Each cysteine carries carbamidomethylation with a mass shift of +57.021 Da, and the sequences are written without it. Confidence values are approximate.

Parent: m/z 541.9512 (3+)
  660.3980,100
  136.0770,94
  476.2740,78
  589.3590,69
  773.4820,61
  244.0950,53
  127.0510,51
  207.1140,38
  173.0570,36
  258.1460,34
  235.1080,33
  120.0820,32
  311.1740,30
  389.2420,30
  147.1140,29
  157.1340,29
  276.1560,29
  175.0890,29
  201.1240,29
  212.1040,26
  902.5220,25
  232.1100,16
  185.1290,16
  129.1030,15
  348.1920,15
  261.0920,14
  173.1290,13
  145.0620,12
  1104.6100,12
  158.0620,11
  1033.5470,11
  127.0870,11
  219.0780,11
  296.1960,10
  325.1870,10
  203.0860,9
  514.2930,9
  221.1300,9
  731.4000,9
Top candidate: GDALYAMELALSLEK (prob. 0.99)
Modifications: none | Cleavages seen: 11 of 14 | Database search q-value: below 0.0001
Peak labels:
129.1030 → y1-18
136.0770 → immonium Y
145.0620 → a2
147.1140 → y1
157.1340 → internal AL-28
173.0570 → b2
173.1290 → internal LS-28
185.1290 → internal AL
201.1240 → internal LS
203.0860 → internal AM
207.1140 → internal YA-28
235.1080 → internal YA
244.0950 → b3
258.1460 → y2-18
261.0920 → internal ME
276.1560 → y2
348.1920 → internal ALY
389.2420 → y3
476.2740 → y4
589.3590 → y5
660.3980 → y6
773.4820 → y7
902.5220 → y8
1104.6100 → y10

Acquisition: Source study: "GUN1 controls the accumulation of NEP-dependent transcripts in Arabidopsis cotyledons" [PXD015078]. The sample was obtained from Arabidopsis thaliana. The sample: strain: Col-0; genotype: wild type; material: seedlings (cotyledons); treatment: lincomycin; time: 6 days after sowing; extract: soluble protein fraction. The peptides result from digestion with trypsin. The spectra were recorded on Q Exactive.